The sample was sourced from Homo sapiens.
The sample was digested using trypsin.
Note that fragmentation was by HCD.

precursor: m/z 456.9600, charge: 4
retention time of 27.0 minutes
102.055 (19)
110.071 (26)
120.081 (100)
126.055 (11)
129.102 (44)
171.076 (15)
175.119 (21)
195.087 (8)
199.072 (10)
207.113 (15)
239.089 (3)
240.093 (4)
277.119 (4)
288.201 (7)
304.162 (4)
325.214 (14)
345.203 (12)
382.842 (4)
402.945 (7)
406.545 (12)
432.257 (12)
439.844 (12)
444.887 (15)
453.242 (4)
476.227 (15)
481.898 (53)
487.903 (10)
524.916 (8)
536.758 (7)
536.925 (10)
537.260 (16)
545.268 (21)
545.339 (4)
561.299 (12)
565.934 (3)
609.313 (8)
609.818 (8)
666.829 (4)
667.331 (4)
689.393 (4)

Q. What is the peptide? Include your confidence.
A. ESFEDKGNNDKEKER, high

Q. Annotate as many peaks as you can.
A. {"102.055": "a1", "120.081": "immonium F", "175.119": "y1", "199.072": "b2-H2O", "277.119": "FE internal", "304.162": "y2", "345.203": "y5++", "402.945": "y13++++", "406.545": "y10+++", "432.257": "y3", "444.887": "y11+++", "487.903": "y12+++", "536.758": "y9-NH3++", "536.925": "y13+++", "537.260": "y13+++ iso1", "545.268": "y9++", "561.299": "y4", "565.934": "y14+++", "609.313": "y10++", "609.818": "y10++ iso1", "666.829": "y11++", "667.331": "y11++ iso1", "689.393": "y5"}